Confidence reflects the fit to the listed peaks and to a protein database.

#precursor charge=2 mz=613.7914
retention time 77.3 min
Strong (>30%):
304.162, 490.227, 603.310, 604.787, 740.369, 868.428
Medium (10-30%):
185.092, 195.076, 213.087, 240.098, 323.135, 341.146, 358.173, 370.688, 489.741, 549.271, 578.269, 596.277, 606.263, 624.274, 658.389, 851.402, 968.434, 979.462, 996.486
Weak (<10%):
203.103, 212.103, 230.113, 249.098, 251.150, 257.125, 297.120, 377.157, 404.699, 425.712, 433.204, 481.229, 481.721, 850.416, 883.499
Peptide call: ETQQHLGEER
Match probability: 99%
Other contenders: none found
Cleavages seen: 8 of 9 | Protein match: ATP synthase subunit beta 2 (atpD2, Q8KAC9) | Measured neutral mass: 1225.568 Da
Peak identities:
490.23: y4
740.37: y6
603.31: y5
304.16: y2
604.79: parent-H2O^2+
868.43: y7
596.28: a5
341.15: b3-H2O
851.40: y7-NH3
489.74: y8-H2O^2+
549.27: y9^2+
370.69: y6^2+
996.49: y8
213.09: b2-H2O
606.26: b5-H2O
624.27: b5
358.17: int TQQ
979.46: y8-NH3
212.10: int TQ-H2O
425.71: y7-H2O^2+
850.42: y7-H2O
230.11: int TQ
251.15: int HL
257.13: int QQ
203.10: a2
433.20: y3

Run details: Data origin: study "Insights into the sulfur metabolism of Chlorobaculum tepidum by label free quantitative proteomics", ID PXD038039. The sample comes from Chlorobaculum tepidum TLS. The sample: material: whole cell lysate; time: 20 hours post incubation. enzyme=trypsin. The peptide ions were fragmented by HCD.